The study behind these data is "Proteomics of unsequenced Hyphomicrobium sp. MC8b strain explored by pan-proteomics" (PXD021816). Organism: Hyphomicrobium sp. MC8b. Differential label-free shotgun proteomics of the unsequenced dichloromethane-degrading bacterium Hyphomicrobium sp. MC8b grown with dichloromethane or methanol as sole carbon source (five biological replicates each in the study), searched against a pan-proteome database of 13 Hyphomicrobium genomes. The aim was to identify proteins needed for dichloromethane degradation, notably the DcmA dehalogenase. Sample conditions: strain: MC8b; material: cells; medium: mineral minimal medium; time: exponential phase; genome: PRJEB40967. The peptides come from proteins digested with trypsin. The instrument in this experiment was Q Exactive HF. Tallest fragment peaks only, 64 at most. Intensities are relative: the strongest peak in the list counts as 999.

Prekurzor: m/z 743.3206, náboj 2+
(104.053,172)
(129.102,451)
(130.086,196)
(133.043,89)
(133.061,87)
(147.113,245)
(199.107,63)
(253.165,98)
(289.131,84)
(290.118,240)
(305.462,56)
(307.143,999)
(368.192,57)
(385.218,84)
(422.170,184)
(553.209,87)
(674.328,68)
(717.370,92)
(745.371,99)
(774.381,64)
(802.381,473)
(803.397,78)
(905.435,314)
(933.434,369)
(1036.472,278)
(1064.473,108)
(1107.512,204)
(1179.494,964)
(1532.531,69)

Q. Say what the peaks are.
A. y1 at 147.113, y2 at 307.143, y3 at 422.170, y4 at 553.209, b3 at 385.218, b6 at 674.328, b7 at 745.371, b8 at 802.381, b9 at 933.434, b10 at 1064.473, b11 at 1179.494, y1-H2O at 129.102, y1-NH3 at 130.086, y2-H2O at 289.131, y2-NH3 at 290.118, b2-NH3 at 253.165, b3-NH3 at 368.192, a7 at 717.370, a9 at 905.435, a10 at 1036.472, M immonium at 104.053, C(cam) immonium at 133.043

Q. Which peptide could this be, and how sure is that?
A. LRDMTGAGMMDC[Carbamidomethyl]K
ID confidence: high, 99%

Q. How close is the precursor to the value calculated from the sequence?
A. +1.5 ppm, based on a calculated m/z of 743.3195.

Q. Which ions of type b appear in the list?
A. b3, b6, b7, b8, b9, b10 and b11.

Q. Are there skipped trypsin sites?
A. 1 skipped, after R2.

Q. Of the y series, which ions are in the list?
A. y1, y2, y3 and y4.